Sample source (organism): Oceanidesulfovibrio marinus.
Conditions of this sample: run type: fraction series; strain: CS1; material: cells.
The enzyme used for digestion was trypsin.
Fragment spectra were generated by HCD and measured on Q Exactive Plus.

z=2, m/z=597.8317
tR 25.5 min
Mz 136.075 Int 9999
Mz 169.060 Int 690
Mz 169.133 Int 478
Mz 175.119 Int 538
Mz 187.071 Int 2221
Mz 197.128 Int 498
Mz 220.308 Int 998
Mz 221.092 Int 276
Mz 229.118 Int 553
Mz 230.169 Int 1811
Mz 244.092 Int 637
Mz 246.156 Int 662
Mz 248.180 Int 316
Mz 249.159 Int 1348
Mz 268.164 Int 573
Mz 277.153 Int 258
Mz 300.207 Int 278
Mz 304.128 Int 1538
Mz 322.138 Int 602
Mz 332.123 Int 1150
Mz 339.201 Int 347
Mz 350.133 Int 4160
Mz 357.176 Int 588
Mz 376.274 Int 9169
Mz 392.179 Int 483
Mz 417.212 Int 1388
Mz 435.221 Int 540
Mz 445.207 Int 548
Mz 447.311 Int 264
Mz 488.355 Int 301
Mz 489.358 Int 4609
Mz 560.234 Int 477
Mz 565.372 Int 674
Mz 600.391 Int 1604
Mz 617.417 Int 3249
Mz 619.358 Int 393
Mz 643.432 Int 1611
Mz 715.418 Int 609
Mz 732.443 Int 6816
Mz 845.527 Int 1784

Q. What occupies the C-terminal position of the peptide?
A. Lysine (K)

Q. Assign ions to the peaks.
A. imm(Y) at 136.075; b2-H2O at 169.060; b2 at 187.071; GY internal at 221.092; ID internal at 229.118; tag ion at 230.169; DQ internal at 244.092; YI-CO internal at 249.159; YI internal at 277.153; a3 at 322.138; b3-H2O at 332.123; b3 at 350.133; IDQ internal at 357.176; y1 at 376.274; YID internal at 392.179; b4-H2O at 445.207; y2 at 489.358; b5-H2O at 560.234; y3-NH3 at 600.391; y3 at 617.417; y4-NH3 at 715.418; y4 at 732.443; y5 at 845.527

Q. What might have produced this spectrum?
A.
1. EGYIDQIK(tmt) (prob. 0.99)

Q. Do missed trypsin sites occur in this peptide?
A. The peptide contains none.

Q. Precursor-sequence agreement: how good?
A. m/z (calc) = 597.8320; error = -0.5 ppm.

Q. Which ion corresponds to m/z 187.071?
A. At m/z 187.071 the ion is b2, which denotes the first 2 residues (EG), charge 1+.

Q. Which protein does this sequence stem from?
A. Phenylacetate-coenzyme A ligase (E8L03_17220, A0ABX6NKJ6), residues 362 to 369; number of other genes with the same peptide: 1.